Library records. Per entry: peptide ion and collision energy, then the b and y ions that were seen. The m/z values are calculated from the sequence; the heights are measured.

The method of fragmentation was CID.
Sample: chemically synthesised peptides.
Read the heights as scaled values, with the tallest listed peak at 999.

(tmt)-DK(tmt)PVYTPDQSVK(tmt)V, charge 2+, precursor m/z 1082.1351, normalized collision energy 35
Peak: 345.1971 / 20 b1 | Peak: 475.3441 / 90 y2 | Peak: 574.4125 / 30 y3 | Peak: 661.4446 / 40 y4 | Peak: 687.8871 / 20 b8²⁺ | Peak: 702.4550 / 150 b2
Peak: 751.9164 / 10 b9²⁺ | Peak: 789.5032 / 280 y5 | Peak: 795.4324 / 10 b10²⁺ | Peak: 799.5078 / 20 b3 | Peak: 844.9666 / 10 b11²⁺ | Peak: 898.5762 / 70 b4
Peak: 904.5301 / 20 y6 | Peak: 910.0401 / 999 y12²⁺ | Peak: 1001.5829 / 240 y7 | Peak: 1023.5956 / 340 b12²⁺ | Peak: 1061.6395 / 80 b5 | Peak: 1102.6306 / 80 y8
Peak: 1162.6873 / 100 b6 | Peak: 1265.6938 / 90 y9 | Peak: 1364.7623 / 20 y10 | Peak: 1374.7670 / 280 b8 | Peak: 1461.8151 / 190 y11 | Peak: 1502.8256 / 20 b9
Peak: 1589.8575 / 20 b10 | Peak: 1688.9259 / 40 b11 | Peak: 1819.0730 / 30 y12

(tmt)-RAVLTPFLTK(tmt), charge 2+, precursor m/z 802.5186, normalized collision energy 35
Peak: 376.2757 / 513 y1 | Peak: 386.2713 / 319 b1 | Peak: 434.2843 / 28 b6²⁺ | Peak: 457.3084 / 69 b2 | Peak: 477.3234 / 527 y2 | Peak: 507.8185 / 28 b7²⁺
Peak: 556.3768 / 125 b3 | Peak: 564.3605 / 42 b8²⁺ | Peak: 590.4075 / 291 y3 | Peak: 614.8844 / 83 b9²⁺ | Peak: 669.4609 / 153 b4 | Peak: 737.4759 / 97 y4
Peak: 770.5086 / 513 b5 | Peak: 834.5287 / 999 y5 | Peak: 867.5613 / 14 b6 | Peak: 935.5764 / 430 y6 | Peak: 1014.6298 / 153 b7 | Peak: 1048.6604 / 236 y7
Peak: 1127.7139 / 236 b8 | Peak: 1147.7288 / 180 y8 | Peak: 1218.7659 / 666 y9 | Peak: 1228.7615 / 278 b9

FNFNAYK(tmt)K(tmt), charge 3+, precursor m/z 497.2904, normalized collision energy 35
Peak: 262.1186 / 230 b2 | Peak: 367.2704 / 340 y2²⁺ | Peak: 376.2757 / 240 y1 | Peak: 409.1870 / 90 b3 | Peak: 448.8021 / 879 y3²⁺ | Peak: 484.3207 / 350 y4²⁺
Peak: 523.2300 / 50 b4 | Peak: 541.3422 / 649 y5²⁺ | Peak: 557.7978 / 90 b7²⁺ | Peak: 594.2671 / 100 b5 | Peak: 614.8763 / 999 y6²⁺ | Peak: 671.8978 / 60 y7²⁺
Peak: 757.3304 / 30 b6

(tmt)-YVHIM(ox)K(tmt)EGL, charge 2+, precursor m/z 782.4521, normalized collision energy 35
Peak: 393.2336 / 579 b1 | Peak: 492.3019 / 779 b2 | Peak: 536.8047 / 80 y7²⁺ | Peak: 586.3390 / 100 y8²⁺ | Peak: 623.8727 / 310 b6²⁺ | Peak: 629.3608 / 509 b3
Peak: 675.4238 / 250 y4 | Peak: 688.3940 / 999 b7²⁺ | Peak: 716.9048 / 270 b8²⁺ | Peak: 742.4449 / 599 b4 | Peak: 822.4592 / 310 y5 | Peak: 889.4803 / 110 b5
Peak: 935.5433 / 260 y6 | Peak: 1072.6022 / 589 y7 | Peak: 1171.6707 / 250 y8